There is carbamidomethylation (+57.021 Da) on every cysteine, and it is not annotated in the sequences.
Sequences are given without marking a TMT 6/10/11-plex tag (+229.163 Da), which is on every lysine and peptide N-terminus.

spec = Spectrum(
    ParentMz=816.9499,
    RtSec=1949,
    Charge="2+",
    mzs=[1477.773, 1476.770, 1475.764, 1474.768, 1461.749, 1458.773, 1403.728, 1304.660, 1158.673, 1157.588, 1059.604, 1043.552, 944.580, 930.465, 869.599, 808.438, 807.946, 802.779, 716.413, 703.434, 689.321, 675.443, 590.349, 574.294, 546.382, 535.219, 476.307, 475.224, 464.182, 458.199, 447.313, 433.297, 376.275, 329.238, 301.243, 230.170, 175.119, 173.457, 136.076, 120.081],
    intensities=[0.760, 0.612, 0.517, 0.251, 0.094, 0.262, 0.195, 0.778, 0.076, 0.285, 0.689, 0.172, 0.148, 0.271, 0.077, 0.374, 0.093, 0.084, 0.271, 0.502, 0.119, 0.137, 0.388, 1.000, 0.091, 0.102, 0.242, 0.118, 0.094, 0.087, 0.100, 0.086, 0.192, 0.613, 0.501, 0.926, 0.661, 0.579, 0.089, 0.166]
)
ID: VFNLIQDVQGDR
Conf.: very high
Mods: only the fixed ones; Calculated monoisotopic mass: 1631.8834 Da; Share of listed intensity explained: 67%; Bond coverage: 8 of 11; Source protein: Cation channel sperm-associated auxiliary subunit delta (CATSPERD, Q86XM0); Position in protein: 33-44; Species: Homo sapiens; Neutral mass: 1631.885 Da; Stretches of unproven order: I5-Q6, Q9-D11
Peak labels:
- y1, 175.119
- y4, 475.224
- y5, 574.294
- y6, 689.321
- y8, 930.465
- y9, 1043.552
- y10, 1157.588
- y11, 1304.660
- b1, 329.238
- b2, 476.307
- b3, 590.349
- b4, 703.434
- b6, 944.580
- b7, 1059.604
- b8, 1158.673
- b11, 1458.773
- y4-NH3, 458.199
- a1, 301.243
- a4, 675.443
- parent-H2O(2+), 807.946
- parent-NH3(2+), 808.438
- Imm-F, 120.081
- whole tag, 230.170

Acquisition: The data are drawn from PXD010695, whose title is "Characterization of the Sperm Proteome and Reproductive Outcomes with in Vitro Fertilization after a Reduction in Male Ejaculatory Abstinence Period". The sample was taken from Homo sapiens. Experimental condition: material: sperm from semen; clinical group: normal. The proteins had been digested by trypsin. The mass spectrometer used was Orbitrap Fusion, with HCD as the fragmentation method.